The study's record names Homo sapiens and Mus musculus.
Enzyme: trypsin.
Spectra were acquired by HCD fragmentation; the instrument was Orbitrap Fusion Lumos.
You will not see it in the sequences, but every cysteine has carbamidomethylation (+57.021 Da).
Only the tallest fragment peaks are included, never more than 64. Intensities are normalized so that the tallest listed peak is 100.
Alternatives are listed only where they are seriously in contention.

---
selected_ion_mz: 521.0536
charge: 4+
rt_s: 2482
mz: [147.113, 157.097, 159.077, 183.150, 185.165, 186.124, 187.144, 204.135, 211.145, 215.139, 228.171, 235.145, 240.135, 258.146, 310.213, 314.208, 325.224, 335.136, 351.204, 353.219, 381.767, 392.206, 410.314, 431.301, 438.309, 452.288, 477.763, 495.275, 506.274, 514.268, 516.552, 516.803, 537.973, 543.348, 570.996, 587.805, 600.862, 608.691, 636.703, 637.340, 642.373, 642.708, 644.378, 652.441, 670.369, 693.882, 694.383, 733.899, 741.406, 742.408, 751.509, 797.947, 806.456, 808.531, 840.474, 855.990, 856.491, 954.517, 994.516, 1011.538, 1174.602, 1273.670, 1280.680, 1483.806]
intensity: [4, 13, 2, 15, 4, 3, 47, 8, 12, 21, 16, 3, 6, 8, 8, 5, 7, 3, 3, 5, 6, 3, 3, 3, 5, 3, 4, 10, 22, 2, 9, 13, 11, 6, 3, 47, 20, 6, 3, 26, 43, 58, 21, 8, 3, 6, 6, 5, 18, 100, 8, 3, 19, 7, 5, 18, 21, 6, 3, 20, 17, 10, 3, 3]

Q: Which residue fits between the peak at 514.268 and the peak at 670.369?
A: Here the gap is 156.101, a match for arginine (R) with its residue mass of 156.101.

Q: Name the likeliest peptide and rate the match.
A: GVTIVKPIVYGNVARYFGK (prob. 99%)

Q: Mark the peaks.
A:
* 147.11 = y1+
* 157.10 = b2+
* 183.15 = int(PI-CO)
* 186.12 = y2-H2O+
* 187.14 = int(TI-CO)
* 204.14 = y2+
* 211.15 = int(PI)
* 215.14 = int(TI)
* 228.17 = int(VK)
* 240.14 = b3-H2O+
* 258.15 = b3+
* 310.21 = int(PIV)
* 314.21 = int(VTI)
* 325.22 = int(VKP)
* 335.14 = int(YGN)
* 351.20 = y3+
* 353.22 = b4-H2O+
* 392.21 = y10+++
* 438.31 = int(IVKP)
* 452.29 = b5-H2O+
* 477.76 = y8++
* 495.28 = y13+++
* 506.27 = y9++
* 514.27 = y4+
* 516.55 = p-H2O++++
* 516.80 = p-NH3++++
* 537.97 = y14+++
* 571.00 = y15+++
* 587.81 = y10++
* 608.69 = y16+++
* 637.34 = y11++
* 642.37 = y17+++
* 642.71 = y17+++ isotope
* 670.37 = y5+
* 693.88 = y12++
* 694.38 = y12++ isotope
* 733.90 = y13-NH3++
* 741.41 = y6+
* 742.41 = y13++
* 797.95 = y14-NH3++
* 806.46 = y14++
* 808.53 = b8+
* 840.47 = y7+
* 855.99 = y15++
* 856.49 = y15++ isotope
* 954.52 = y8+
* 994.52 = y9-NH3+
* 1011.54 = y9+
* 1174.60 = y10+
* 1273.67 = y11+
* 1483.81 = y13+

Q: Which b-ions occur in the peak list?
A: b2, b3 and b8.

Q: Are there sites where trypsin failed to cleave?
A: 1 left uncut: after R15.

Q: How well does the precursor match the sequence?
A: We calculate m/z 521.0531, so the error is +0.9 ppm.

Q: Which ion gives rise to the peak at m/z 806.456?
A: The peak at m/z 806.456 is assigned to y14++, which represents the last 14 residues (KPIVYGNVARYFGK), charge 2+.